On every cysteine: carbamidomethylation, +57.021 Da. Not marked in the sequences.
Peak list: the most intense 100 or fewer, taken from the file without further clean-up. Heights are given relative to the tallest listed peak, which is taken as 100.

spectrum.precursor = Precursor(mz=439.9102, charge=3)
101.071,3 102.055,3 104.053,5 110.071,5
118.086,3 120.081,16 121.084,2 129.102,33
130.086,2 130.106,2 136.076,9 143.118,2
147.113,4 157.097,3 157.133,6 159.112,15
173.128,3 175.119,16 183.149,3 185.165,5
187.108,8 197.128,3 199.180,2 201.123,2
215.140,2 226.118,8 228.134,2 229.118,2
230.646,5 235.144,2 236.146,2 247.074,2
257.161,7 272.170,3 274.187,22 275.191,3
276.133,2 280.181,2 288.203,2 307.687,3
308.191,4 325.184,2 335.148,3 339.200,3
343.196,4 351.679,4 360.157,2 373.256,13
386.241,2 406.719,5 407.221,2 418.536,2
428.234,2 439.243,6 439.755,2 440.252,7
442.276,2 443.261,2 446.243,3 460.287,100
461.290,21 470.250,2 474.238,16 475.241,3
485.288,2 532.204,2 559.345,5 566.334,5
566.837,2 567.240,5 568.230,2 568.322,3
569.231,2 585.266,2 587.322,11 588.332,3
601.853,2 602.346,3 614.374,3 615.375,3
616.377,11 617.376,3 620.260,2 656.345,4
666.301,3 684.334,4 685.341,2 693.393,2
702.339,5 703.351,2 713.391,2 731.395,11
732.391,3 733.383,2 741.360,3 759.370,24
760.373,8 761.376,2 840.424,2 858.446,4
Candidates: {"KVDMLDGVSVVR": "very strong"}
Mods: none; Calculated monoisotopic mass: 1316.7122 Da; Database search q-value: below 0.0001; Observed mass: 1316.709 Da; Residues the ladder does not order: K1-D3
Fragment assignments: 460.287 y4 | 129.102 int GV-CO | 759.370 b7 | 274.187 y2 | 461.290 y4 isotope | 474.238 b4 | 175.119 y1 | 159.112 int VS-CO | 373.256 y3 | 731.395 y7 | 616.377 y6 | 587.322 b5 | 760.373 b7 isotope | 187.108 int VS | 257.161 y2-NH3 | 230.646 y4++ | 702.339 b6 | 104.053 imm(M) | 684.334 b6-H2O | 343.196 b3 | 351.679 b6++ | 858.446 b8 | 446.243 a4 | 617.376 y6 isotope | 475.241 b4 isotope | 157.097 int GV | 741.360 b7-H2O | 275.191 y2 isotope | 713.391 y7-H2O | 130.106 int GV-CO isotope | 247.074 int DM | 229.118 int LD | 761.376 b7 2nd isotope | 442.276 y4-H2O | 280.181 y5++ | 360.157 int DML | 201.123 int LD-CO | 325.184 b3-H2O | 443.261 y4-NH3 | 840.424 b8-H2O | 685.341 b6-H2O isotope

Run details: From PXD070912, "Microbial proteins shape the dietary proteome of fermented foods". Experimental condition: material: tempeh; extract: SDS lysate, S-Trap tryptic peptides. Proteolytic enzyme: trypsin. Acquisition details: instrument Orbitrap Exploris 480, fragmentation HCD.